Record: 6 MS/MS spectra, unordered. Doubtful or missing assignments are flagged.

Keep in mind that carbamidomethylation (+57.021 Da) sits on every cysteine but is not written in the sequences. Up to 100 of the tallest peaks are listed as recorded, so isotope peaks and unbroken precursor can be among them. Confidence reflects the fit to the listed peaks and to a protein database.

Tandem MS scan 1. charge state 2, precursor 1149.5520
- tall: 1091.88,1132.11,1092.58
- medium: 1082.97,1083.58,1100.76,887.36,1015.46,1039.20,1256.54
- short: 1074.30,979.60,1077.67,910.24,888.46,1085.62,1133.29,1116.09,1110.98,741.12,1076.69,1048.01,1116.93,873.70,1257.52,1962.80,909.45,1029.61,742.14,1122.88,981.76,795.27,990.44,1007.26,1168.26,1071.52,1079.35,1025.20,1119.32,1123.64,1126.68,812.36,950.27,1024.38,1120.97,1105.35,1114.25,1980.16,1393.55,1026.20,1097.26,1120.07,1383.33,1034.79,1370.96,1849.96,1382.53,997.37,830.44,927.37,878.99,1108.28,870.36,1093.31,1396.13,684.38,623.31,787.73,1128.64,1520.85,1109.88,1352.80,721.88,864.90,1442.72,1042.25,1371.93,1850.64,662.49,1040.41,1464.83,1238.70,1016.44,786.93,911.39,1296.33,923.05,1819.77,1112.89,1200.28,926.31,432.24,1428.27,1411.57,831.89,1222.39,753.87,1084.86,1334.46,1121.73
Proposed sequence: QLVNSS(ph)FADLQKPQTELDGK
Estimated confidence: fair, 80%
Could also be: QLVNS(ph)SFADLQKPQTELDGK [speculative, 20%]
Fragment matches (first sequence): 887.36 y_8+, 1015.46 y_9+, 1256.54 y_11+, 979.60 y_17++, 1085.62 y_19++, 1048.01 b_18++, 873.70 y_16-H3PO4++, 909.45 b_8-H2O+, 910.24 b_8-NH3+, 1962.80 b_17-NH3+, 1039.20 b_18-H2O++, 1100.76 precursor-H3PO4++, 888.46 y_8+ isotope, 911.39 b_8-NH3+ isotope, 1016.44 y_9+ isotope, 1257.52 y_11+ isotope

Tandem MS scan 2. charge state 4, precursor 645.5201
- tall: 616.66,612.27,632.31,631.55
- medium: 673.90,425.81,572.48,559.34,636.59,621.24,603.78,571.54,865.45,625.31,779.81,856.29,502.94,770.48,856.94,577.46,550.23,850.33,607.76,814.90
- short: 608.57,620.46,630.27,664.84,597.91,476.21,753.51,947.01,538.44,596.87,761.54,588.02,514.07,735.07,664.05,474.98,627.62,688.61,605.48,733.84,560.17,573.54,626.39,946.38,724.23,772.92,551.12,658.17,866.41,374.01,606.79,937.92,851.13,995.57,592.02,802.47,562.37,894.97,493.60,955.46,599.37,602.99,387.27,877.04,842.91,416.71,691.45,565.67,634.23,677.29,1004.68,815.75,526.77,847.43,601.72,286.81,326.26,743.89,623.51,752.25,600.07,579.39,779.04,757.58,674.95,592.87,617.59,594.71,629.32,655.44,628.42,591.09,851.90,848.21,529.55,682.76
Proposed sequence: HSHHHHSS(ph)STPSSAATPT(ph)PTAGAR
Estimated confidence: speculative, 20%
Could also be: HSHHHHS(ph)SSTPSSAATPT(ph)PTAGAR [speculative, 20%]; HSHHHHSSST(ph)PSSAATPT(ph)PTAGAR [speculative, 20%]; HSHHHHSSS(ph)TPSSAATPT(ph)PTAGAR [speculative, 15%]
Fragment matches (first sequence): 572.48 y_6+, 753.51 y_7+, 425.81 y_8++, 636.59 b_5+, 625.31 y_13-H2O++, 673.90 y_14-H2O++, 559.34 b_10-H3PO4++, 770.48 b_14-H2O++, 621.24 precursor-H3PO4++++, 573.54 y_6+ isotope

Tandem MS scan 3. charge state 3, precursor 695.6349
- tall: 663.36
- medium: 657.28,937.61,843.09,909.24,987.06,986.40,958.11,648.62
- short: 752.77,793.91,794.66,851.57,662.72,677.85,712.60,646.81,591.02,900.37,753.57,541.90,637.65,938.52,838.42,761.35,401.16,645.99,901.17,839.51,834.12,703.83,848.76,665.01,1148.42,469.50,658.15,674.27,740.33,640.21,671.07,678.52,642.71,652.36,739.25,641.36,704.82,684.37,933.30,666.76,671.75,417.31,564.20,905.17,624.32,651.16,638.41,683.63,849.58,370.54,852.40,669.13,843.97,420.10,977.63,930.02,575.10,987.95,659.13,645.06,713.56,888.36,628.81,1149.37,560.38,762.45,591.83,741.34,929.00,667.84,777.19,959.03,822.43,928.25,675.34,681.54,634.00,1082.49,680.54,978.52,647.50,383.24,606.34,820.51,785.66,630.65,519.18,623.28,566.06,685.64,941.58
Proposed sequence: IGDDYQNVNEVVSHGS(ph)GSK
Estimated confidence: tentative, 60%
Could also be: IGDDYQNVNEVVSHGSGS(ph)K [speculative, 30%]; IGDDYQNVNEVVS(ph)HGSGSK [speculative, 10%]
Fragment matches (first sequence): 838.42 y_8+, 591.02 y_11++, 843.09 y_15++, 900.37 y_16++, 958.11 y_17++, 986.40 y_18++, 541.90 y_11-H3PO4++, 648.62 y_13-H3PO4++, 712.60 y_14-H3PO4++, 793.91 y_15-H3PO4++, 851.57 y_16-H3PO4++, 909.24 y_17-H3PO4++, 937.61 y_9+ or y_18-H3PO4++, 663.36 precursor-H3PO4+++

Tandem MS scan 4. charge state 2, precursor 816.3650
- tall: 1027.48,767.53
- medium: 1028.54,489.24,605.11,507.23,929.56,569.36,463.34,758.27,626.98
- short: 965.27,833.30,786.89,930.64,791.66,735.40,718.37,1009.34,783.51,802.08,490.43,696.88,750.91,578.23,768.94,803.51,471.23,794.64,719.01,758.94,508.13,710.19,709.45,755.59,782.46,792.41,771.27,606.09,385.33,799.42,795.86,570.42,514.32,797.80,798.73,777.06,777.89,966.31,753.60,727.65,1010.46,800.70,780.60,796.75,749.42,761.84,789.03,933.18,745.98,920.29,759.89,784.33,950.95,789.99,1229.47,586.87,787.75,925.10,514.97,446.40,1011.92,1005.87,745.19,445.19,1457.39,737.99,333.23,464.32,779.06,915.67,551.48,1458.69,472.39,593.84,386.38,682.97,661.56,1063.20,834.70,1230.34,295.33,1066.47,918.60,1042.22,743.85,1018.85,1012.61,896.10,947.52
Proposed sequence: (pyro)-QTS(ph)PKPPPS(ph)PSPLR
Estimated confidence: good, 95%
Bond coverage: 4 of 13
Fragment matches: 569.36 y_5+, 833.30 y_7+, 1027.48 y_9+, 626.98 y_11++, 605.11 b_5+, 718.37 y_6-H2O+, 735.40 y_7-H3PO4+, 929.56 y_9-H3PO4+, 1009.34 y_9-H2O+, 507.23 b_5-H3PO4+, 965.27 b_9-H3PO4+, 767.53 precursor-H3PO4++, 508.13 b_5-H3PO4+ isotope, 570.42 y_5+ isotope, 606.09 b_5+ isotope, 930.64 y_9-H3PO4+ isotope, 966.31 b_9-H3PO4+ isotope, 1010.46 y_9-H2O+ isotope, 1028.54 y_9+ isotope

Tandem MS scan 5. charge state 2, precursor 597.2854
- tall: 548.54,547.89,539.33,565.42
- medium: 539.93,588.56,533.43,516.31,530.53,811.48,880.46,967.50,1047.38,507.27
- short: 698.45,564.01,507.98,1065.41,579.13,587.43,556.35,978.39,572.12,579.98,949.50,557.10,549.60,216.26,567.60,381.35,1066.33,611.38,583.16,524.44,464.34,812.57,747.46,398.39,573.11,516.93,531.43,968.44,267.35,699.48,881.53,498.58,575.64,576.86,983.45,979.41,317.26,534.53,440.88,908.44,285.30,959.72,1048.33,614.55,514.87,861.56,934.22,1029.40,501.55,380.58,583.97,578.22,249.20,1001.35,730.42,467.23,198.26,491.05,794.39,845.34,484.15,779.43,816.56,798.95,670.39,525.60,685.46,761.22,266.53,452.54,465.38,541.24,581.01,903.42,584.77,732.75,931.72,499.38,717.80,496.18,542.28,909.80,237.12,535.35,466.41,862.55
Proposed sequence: KSS(ph)LSFM(ox)GIK
Estimated confidence: firm, 98%
Bond coverage: 4 of 9
Fragment matches: 698.45 y_6+, 811.48 y_7+, 978.39 y_8+, 1065.41 y_9+, 533.43 y_9++, 216.26 b_2+, 880.46 y_8-H3PO4+, 967.50 y_9-H3PO4+, 949.50 b_9-H3PO4+, 548.54 precursor-H3PO4++, 588.56 precursor-H2O++, 699.48 y_6+ isotope, 812.57 y_7+ isotope, 881.53 y_8-H3PO4+ isotope, 968.44 y_9-H3PO4+ isotope, 979.41 y_8+ isotope, 1066.33 y_9+ isotope

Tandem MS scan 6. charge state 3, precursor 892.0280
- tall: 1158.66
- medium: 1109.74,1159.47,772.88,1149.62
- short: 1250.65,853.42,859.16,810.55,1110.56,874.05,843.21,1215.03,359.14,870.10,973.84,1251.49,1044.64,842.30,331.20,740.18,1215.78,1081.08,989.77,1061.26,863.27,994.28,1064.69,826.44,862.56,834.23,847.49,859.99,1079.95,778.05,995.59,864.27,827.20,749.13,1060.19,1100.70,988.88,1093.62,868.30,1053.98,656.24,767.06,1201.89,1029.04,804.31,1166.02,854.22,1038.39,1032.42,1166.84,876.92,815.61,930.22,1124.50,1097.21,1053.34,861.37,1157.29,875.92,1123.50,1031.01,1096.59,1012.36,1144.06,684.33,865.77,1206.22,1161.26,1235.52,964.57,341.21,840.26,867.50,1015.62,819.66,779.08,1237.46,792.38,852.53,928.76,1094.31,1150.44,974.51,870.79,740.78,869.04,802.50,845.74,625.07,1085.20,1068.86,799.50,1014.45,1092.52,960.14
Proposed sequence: SSALPIETEYS(ph)GEAGEEKSES(ph)EGK
Estimated confidence: speculative, 20%
Could also be: SSALPIETEYSGEAGEEKS(ph)ES(ph)EGK [speculative, 20%]; SSALPIETEYS(ph)GEAGEEKS(ph)ESEGK [speculative, 20%]; SSALPIET(ph)EYSGEAGEEKSES(ph)EGK [speculative, 5%]
Fragment matches (first sequence): 874.05 y_15++, 1158.66 y_20++, 772.88 y_20+++, 1215.03 y_21++, 810.55 y_21+++, 1250.65 y_22++, 359.14 b_4+, 1149.62 y_20-H2O++, 1109.74 y_20-H3PO4++ or y_19++

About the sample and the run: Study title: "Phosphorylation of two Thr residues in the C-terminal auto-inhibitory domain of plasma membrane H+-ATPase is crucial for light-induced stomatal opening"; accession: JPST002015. Material from Arabidopsis thaliana was analysed. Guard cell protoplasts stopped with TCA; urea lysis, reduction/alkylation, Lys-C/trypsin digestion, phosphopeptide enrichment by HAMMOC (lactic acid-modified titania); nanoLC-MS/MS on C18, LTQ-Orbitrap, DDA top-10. The peptides come from proteins digested with trypsin. Instrument | LTQ Orbitrap. Fragment m/z values are accurate only to about 0.5.